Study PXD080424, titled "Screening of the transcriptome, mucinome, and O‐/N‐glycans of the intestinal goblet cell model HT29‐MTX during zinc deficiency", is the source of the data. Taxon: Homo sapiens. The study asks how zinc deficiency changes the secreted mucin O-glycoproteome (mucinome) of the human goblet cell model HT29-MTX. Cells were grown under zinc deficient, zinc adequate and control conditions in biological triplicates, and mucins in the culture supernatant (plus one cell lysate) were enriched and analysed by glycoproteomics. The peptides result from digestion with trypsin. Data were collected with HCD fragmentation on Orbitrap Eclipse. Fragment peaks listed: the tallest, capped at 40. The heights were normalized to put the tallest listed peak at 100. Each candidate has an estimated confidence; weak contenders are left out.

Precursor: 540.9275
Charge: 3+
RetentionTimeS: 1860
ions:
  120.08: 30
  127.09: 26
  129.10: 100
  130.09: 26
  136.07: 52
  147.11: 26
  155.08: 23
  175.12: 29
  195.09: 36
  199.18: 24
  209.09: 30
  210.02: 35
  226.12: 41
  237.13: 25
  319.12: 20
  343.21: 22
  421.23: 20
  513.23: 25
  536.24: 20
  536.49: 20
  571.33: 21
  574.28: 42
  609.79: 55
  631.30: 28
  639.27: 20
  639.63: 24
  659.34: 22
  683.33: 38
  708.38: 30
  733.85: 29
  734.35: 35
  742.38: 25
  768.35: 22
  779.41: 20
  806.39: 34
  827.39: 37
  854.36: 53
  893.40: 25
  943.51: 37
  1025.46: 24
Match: GPTFAAC(+57.02)HAHVEPAR [very high, 99%]
Mods: carbamidomethylation on C7
Matched intensity: 32%
Cleavages seen: 9 of 14
Observed mass: 1619.761 Da
Specificity: one end was not made by the enzyme
Ion assignments:
609.79	y11^2
574.28	y10^2
683.33	y12^2
734.35	y13^2 isotope
120.08	immonium F
708.38	y6
733.85	y13^2
175.12	y1
127.09	a2
155.08	b2
343.21	y3
571.33	y5
779.41	y7